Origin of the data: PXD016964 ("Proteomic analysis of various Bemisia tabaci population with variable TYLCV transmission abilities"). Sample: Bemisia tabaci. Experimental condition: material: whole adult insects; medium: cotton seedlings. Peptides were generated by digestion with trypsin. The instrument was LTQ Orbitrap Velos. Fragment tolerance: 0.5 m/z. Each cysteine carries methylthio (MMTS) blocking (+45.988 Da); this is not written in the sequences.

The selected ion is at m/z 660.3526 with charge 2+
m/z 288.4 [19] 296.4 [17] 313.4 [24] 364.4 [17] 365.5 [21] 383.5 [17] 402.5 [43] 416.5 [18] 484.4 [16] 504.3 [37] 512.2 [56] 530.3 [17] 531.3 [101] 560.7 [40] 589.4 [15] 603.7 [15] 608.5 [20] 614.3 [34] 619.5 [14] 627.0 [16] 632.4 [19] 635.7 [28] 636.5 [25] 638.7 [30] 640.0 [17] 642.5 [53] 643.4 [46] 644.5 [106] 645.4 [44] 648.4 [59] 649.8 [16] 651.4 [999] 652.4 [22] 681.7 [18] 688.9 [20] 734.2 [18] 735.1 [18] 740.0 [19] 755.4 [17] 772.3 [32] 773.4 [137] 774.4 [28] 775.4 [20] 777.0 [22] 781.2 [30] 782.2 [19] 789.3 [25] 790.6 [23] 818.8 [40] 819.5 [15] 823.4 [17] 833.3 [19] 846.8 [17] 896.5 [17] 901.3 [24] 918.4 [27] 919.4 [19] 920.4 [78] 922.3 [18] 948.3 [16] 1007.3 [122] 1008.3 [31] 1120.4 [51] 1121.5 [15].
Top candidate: QAISFELENLR - confident, 99%
Mods: none | Precursor mass error: +1.9 ppm | Intensity explained: 63% | Protein match: Mitochondrial-processing peptidase subunit alpha (BEMITA_LOCUS7211, A0A9P0F3L7) | Location: 244-254 | Organism: Bemisia tabaci | Observed mass: 1318.691 Da | Residues whose order the peaks leave open: Q1-A2, N9-R11
Assigned peaks:
y8++	504.3
y4+	531.3
y5+	644.5
y5+ 13C	645.4
parent-H2O++	651.4
b7-NH3+	772.3
y6+	773.4
y6+ 13C	774.4
b7+	789.3
b8-NH3+	901.3
b8+	918.4
b8+ 13C	919.4
y7+	920.4
y8+	1007.3
y8+ 13C	1008.3
y9+	1120.4
y9+ 13C	1121.5